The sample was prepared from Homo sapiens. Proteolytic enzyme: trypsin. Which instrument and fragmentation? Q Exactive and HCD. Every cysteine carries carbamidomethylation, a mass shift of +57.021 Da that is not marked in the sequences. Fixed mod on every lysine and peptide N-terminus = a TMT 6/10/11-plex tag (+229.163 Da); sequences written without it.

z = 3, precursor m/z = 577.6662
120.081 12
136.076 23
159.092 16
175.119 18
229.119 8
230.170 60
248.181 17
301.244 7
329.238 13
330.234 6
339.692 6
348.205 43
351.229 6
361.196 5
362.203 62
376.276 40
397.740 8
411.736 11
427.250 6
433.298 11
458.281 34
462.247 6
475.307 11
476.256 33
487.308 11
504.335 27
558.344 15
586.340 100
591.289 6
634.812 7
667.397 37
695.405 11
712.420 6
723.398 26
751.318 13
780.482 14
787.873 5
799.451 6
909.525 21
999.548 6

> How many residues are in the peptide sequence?
It contains 10 residues.

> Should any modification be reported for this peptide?
No.

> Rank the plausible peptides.
* VEQHVELYQK | secure, 99%

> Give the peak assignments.
136.076 Y immonium
229.119 internal-VE
230.170 cleaved tag
301.244 a1
329.238 b1
362.203 b4++
376.276 y1
411.736 b5++
458.281 b2
476.256 b6++
487.308 y2-NH3
504.335 y2
558.344 a3
586.340 b3
667.397 y3
695.405 a4
723.398 b4
780.482 y4
909.525 y5

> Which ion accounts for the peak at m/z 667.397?
Peak m/z 667.397 -> y3: the last 3 residues (YQK), charge 1+.

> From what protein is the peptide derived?
Transforming growth factor beta-1 proprotein (TGFB1, P01137), residues 164 to 173.